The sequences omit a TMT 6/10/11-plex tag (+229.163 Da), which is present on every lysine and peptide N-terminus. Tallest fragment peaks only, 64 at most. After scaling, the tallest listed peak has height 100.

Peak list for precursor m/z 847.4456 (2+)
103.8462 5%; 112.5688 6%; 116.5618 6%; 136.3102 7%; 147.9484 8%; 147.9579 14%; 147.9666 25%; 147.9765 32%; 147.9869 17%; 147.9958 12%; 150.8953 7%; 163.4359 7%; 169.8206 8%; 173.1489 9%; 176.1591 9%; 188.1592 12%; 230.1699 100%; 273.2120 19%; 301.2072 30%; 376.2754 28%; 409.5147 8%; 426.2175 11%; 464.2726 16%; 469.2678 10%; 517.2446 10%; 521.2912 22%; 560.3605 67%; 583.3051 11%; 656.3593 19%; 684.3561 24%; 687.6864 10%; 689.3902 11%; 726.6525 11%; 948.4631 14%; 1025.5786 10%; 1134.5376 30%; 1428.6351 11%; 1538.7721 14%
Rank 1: AYGYYTGEPSK, probability 99%
Chemical formula: C73[13C]8H118N14[15N]2O23; Bond coverage: 7 of 10; Source protein: Glutathione S-transferase 3, mitochondrial (MGST3, A0A8C0T101); Residues: 101-111; Protein's organism: Canis lupus; Observed mass: 1692.877 Da
Interpreted peaks: [(376.2754, "y1 +K"), (560.3605, "y3 +PS"), (301.2072, "b1 +A"), (464.2726, "b2 +Y"), (521.2912, "b3 +G"), (684.3561, "b4 +Y"), (948.4631, "b6 +YT"), (1134.5376, "b8 +GE"), (273.2120, "a1"), (656.3593, "a4"), (230.1699, "whole tag")]

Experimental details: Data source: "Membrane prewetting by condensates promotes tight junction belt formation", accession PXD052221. This sample is of Canis lupus familiaris origin. Recorded for this sample: strain: MDCK-II. Enzyme used for proteolysis: trypsin. Spectra from Orbitrap Fusion Lumos.